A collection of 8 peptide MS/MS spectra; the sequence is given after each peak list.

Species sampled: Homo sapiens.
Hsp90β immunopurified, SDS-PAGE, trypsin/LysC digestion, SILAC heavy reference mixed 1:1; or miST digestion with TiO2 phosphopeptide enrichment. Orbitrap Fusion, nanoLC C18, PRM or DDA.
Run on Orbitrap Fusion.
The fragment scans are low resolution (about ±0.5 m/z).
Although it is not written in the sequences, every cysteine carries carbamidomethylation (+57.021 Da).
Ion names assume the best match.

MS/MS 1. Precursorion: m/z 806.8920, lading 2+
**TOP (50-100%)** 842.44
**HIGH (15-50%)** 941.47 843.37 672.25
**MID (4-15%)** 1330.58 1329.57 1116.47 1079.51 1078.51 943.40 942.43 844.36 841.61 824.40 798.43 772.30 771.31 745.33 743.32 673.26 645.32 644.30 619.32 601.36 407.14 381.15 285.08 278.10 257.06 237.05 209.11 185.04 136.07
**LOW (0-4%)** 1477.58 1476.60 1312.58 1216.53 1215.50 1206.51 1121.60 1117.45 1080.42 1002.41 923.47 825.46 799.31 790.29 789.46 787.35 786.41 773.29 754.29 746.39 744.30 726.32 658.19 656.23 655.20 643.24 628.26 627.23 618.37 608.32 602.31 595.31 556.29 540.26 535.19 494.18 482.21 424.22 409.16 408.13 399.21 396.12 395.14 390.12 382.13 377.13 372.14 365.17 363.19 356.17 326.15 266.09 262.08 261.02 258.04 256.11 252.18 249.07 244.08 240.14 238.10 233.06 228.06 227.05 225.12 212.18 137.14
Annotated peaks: 185.04 is y1+, 256.11 is y2+, 601.36 is y5+, 745.33 is y7+, 842.44 is y8+, 941.47 is y9+, 1078.51 is y10+, 278.10 is b2+, 407.14 is b3+, 535.19 is b4+, 672.25 is b5+, 771.31 is b6+, 824.40 is y8-H2O+, 390.12 is b3-NH3+, 655.20 is b5-NH3+, 754.29 is b6-NH3+, 644.30 is a5+, 743.32 is a6+, 1329.57 is a12+, 408.13 is b3+ isotope, 602.31 is y5+ isotope, 673.26 is b5+ isotope, 746.39 is y7+ isotope, 772.30 is b6+ isotope, 843.37 is y8+ isotope, 942.43 is y9+ isotope, 1079.51 is y10+ isotope
Rank 1: YNEQHVPGSPFTAR(+10)
Confidence: 99%

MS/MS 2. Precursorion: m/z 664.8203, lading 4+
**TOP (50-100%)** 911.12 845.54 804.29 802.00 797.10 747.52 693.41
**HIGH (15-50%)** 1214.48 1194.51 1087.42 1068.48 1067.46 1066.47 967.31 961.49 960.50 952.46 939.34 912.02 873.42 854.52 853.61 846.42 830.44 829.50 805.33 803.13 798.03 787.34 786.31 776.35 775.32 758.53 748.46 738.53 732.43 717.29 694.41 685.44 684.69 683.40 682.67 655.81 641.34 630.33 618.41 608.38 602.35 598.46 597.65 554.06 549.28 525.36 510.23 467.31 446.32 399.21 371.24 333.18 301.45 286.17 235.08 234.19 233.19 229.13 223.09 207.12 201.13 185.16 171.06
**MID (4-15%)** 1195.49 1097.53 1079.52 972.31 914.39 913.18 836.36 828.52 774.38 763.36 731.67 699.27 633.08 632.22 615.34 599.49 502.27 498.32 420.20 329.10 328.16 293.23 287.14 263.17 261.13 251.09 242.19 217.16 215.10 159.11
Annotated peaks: 185.16 is y1+, 525.36 is y5+, 263.17 is y5++, 693.41 is y7+, 829.50 is y8+, 960.50 is y9+, 1097.53 is y10+, 549.28 is y10++, 1194.51 is y11+, 641.34 is y12++, 684.69 is y13++, 758.53 is y14++, 802.00 is y15++, 845.54 is y16++, 467.31 is b4+, 630.33 is b5+, 717.29 is b6+, 804.29 is b7+, 967.31 is b8+, 1066.47 is b19++, 207.12 is b2-NH3+, 699.27 is b6-H2O+, 786.31 is b7-H2O+, 694.41 is y7+ isotope, 805.33 is b7+ isotope, 830.44 is y8+ isotope, 961.49 is y9+ isotope, 1195.49 is y11+ isotope
Rank 1: GR(+10)ENYSSYSSFSSPHMK(+8)PAPVGSR(+10)
Confidence: 99%

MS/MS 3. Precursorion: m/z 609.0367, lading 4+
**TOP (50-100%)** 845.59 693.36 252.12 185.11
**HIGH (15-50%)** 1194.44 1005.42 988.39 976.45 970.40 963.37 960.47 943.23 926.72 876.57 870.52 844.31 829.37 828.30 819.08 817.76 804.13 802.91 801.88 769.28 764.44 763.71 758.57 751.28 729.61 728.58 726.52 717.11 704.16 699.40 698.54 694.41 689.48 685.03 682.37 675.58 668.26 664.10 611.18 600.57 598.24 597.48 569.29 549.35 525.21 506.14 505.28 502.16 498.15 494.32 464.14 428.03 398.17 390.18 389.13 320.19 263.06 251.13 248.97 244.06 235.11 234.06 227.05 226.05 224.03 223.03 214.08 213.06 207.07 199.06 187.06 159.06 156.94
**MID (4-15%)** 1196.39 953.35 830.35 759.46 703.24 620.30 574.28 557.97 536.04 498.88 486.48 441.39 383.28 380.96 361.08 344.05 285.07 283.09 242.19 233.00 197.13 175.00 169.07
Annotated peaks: 185.11 is y1+, 525.21 is y5+, 693.36 is y7+, 829.37 is y8+, 960.47 is y9+, 685.03 is y13++, 758.57 is y14++, 801.88 is y15++, 845.59 is y16++, 970.40 is y18++, 244.06 is b2+, 620.30 is b11++, 226.05 is b2-H2O+, 389.13 is b3-H2O+, 428.03 is y4+ or y12+++, 694.41 is y7+ isotope, 830.35 is y8+ isotope
Rank 1: ENYSSYSSFSSPHMK(+8)PAPVGSR(+10)
Confidence: 99%

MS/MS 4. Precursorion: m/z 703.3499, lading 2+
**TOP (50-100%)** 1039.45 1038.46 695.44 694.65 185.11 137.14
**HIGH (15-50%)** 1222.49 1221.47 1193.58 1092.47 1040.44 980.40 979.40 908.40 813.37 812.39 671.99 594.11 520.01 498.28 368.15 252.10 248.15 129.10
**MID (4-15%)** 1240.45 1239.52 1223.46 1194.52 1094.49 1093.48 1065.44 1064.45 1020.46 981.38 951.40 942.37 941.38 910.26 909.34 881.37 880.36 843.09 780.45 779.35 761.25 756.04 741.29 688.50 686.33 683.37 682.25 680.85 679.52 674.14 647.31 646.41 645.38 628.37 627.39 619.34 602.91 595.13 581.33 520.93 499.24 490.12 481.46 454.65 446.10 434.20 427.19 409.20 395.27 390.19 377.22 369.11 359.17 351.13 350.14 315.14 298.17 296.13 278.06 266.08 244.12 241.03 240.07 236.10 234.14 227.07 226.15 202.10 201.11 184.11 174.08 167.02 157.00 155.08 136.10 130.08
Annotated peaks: 185.11 is y1+, 427.19 is y3+, 498.28 is y4+, 627.39 is y5+, 741.29 is y6+, 812.39 is y7+, 941.38 is y8+, 1038.46 is y9+, 520.01 is y9++, 646.41 is y11++, 202.10 is b2+, 368.15 is b3+, 779.35 is b7+, 908.40 is b8+, 454.65 is b8++, 979.40 is b9+, 1092.47 is b10+, 1221.47 is b11+, 167.02 is y1-H2O+, 296.13 is y2-H2O+, 409.20 is y3-H2O+, 1020.46 is y9-H2O+, 184.11 is b2-H2O+, 350.14 is b3-H2O+, 761.25 is b7-H2O+, 174.08 is a2+, 880.36 is a8+, 951.40 is a9+, 1064.45 is a10+, 1193.58 is a11+, 694.65 is prec-H2O++, 369.11 is b3+ isotope, 499.24 is y4+ isotope, 780.45 is b7+ isotope, 813.37 is y7+ isotope, 909.34 is b8+ isotope, 942.37 is y8+ isotope, 980.40 is b9+ isotope, 1039.45 is y9+ isotope, 1093.48 is b10+ isotope, 1222.49 is b11+ isotope
Rank 1: NSR(+10)PEANEALER(+10)
Confidence: 99%

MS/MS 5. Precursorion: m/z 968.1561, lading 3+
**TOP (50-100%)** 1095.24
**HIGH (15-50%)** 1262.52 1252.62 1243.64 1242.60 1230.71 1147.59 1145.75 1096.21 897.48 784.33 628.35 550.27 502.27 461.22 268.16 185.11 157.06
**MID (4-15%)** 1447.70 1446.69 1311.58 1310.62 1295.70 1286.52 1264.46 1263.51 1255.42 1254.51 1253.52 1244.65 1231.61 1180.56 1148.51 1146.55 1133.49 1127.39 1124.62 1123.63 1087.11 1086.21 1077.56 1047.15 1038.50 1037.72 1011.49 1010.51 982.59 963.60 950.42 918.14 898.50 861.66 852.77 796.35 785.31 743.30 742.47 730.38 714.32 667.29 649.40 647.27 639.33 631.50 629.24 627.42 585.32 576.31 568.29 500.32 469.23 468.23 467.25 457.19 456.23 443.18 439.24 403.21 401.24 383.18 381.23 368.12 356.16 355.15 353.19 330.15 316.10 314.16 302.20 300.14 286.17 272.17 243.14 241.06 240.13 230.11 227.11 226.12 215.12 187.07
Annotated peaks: 461.22 is y3+, 576.31 is y4+, 647.27 is y5+, 784.33 is y6+, 897.48 is y7+, 1010.51 is y8+, 1147.59 is y9+, 1310.62 is y10+, 1446.69 is y11+, 918.14 is y14++, 982.59 is y15++, 1095.24 is y17++, 730.38 is y17+++, 1145.75 is y18++, 1230.71 is y20++, 314.16 is b3+, 500.32 is b5+, 714.32 is b7+, 330.15 is y2-H2O+, 1086.21 is y17-H2O++, 157.06 is a2+, 286.17 is a3+, 585.32 is a6+, 185.11 is y1+ or b2+, 785.31 is y6+ isotope, 898.50 is y7+ isotope, 1011.49 is y8+ isotope, 1148.51 is y9+ isotope, 1311.58 is y10+ isotope, 1447.70 is y11+ isotope
Rank 1: ALEEGLTPQEICDK(+8)YHIIHADIYR(+10)
Confidence: 99%

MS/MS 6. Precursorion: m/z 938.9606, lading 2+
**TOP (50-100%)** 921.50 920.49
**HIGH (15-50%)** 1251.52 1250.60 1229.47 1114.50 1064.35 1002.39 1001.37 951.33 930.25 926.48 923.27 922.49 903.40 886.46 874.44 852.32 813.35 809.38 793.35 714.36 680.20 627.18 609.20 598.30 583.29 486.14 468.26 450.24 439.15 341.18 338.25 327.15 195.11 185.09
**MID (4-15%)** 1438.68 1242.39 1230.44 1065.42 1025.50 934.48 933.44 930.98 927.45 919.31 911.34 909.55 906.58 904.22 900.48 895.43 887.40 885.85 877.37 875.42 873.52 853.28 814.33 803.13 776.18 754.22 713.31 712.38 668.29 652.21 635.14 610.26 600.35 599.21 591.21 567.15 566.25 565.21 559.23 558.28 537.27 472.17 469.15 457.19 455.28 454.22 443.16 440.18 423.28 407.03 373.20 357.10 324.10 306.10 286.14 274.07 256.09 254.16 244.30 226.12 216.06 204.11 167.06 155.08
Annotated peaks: 155.08 is y1+, 256.09 is y2+, 327.15 is y3+, 455.28 is y4+, 583.29 is y5+, 712.38 is y6+, 813.35 is y7+, 926.48 is y8+, 1025.50 is y9+, 1250.60 is y11+, 1438.68 is y13+, 195.11 is b2+, 324.10 is b3+, 439.15 is b4+, 627.18 is b6+, 852.32 is b8+, 951.33 is b9+, 566.25 is y5-NH3+, 306.10 is b3-H2O+, 609.20 is b6-H2O+, 933.44 is b9-H2O+, 167.06 is a2+, 930.25 is prec-H2O++, 440.18 is b4+ isotope, 713.31 is y6+ isotope, 814.33 is y7+ isotope, 927.45 is y8+ isotope, 1251.52 is y11+ isotope
Rank 1: HGEDSTPQVLTEQQATK(+8)
Confidence: 99%

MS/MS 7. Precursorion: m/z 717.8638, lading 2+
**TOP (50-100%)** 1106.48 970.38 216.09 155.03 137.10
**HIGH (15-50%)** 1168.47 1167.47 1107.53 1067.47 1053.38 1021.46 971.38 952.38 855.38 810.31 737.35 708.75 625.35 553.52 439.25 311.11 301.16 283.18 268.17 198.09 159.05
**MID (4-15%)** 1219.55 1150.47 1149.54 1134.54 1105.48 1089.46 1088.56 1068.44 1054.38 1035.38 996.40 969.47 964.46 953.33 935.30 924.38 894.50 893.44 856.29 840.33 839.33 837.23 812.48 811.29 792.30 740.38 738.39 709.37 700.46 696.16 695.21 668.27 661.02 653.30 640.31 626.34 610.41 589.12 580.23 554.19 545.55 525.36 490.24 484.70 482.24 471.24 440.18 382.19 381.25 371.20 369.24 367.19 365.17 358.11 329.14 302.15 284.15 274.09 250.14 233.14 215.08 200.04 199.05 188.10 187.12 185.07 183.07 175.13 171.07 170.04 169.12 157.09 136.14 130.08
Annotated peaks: 155.03 is y1+, 268.17 is y2+, 382.19 is y3+, 439.25 is y4+, 625.35 is y5+, 740.38 is y6+, 855.38 is y7+, 970.38 is y8+, 1106.48 is y9+, 1219.55 is y10+, 610.41 is y10++, 216.09 is b3+, 329.14 is b4+, 580.23 is b6+, 695.21 is b7+, 810.31 is b8+, 996.40 is b9+, 1053.38 is b10+, 1167.47 is b11+, 137.10 is y1-H2O+, 250.14 is y2-H2O+, 365.17 is y3-NH3+, 952.38 is y8-H2O+, 1088.56 is y9-H2O+, 1089.46 is y9-NH3+, 198.09 is b3-H2O+, 311.11 is b4-H2O+, 792.30 is b8-H2O+, 1035.38 is b10-H2O+, 1149.54 is b11-H2O+, 1150.47 is b11-NH3+, 301.16 is a4+, 708.75 is prec-H2O++, 159.05 is W immonium, 440.18 is y4+ isotope, 626.34 is y5+ isotope, 811.29 is b8+ isotope, 856.29 is y7+ isotope, 971.38 is y8+ isotope, 1054.38 is b10+ isotope, 1107.53 is y9+ isotope, 1168.47 is b11+ isotope
Rank 1: GGTLK(+8)DDDWGNIK(+8)
Confidence: 99%

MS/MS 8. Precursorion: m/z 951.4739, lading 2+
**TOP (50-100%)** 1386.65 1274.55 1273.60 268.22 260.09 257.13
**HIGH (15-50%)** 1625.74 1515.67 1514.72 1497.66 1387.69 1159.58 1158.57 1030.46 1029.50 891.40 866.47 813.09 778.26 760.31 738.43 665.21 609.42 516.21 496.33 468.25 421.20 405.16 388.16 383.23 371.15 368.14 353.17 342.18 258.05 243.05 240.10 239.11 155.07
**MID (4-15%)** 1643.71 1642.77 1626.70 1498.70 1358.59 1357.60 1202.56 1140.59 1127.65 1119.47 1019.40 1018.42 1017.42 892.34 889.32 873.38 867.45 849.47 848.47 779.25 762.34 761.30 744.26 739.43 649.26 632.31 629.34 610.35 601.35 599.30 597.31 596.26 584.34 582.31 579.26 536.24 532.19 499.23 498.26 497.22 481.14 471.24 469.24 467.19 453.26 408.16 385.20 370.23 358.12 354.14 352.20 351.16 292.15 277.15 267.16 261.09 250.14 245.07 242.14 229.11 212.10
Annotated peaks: 155.07 is y1+, 268.22 is y2+, 383.23 is y3+, 496.33 is y4+, 609.42 is y5+, 738.43 is y6+, 866.47 is y7+, 1029.50 is y8+, 1158.57 is y9+, 1273.60 is y10+, 1386.65 is y11+, 1514.72 is y12+, 1642.77 is y13+, 260.09 is b2+, 388.16 is b3+, 516.21 is b4+, 629.34 is b5+, 744.26 is b6+, 873.38 is b7+, 250.14 is y2-H2O+, 848.47 is y7-H2O+, 849.47 is y7-NH3+, 1140.59 is y9-H2O+, 242.14 is b2-H2O+, 243.05 is b2-NH3+, 370.23 is b3-H2O+, 371.15 is b3-NH3+, 499.23 is b4-NH3+, 1019.40 is b8-NH3+, 601.35 is a5+, 497.22 is y4+ isotope, 610.35 is y5+ isotope, 739.43 is y6+ isotope, 867.45 is y7+ isotope, 1030.46 is y8+ isotope, 1159.58 is y9+ isotope, 1274.55 is y10+ isotope, 1387.69 is y11+ isotope, 1515.67 is y12+ isotope, 1643.71 is y13+ isotope
Rank 1: MQQQLDEYQELLDIK(+8)
Confidence: 99%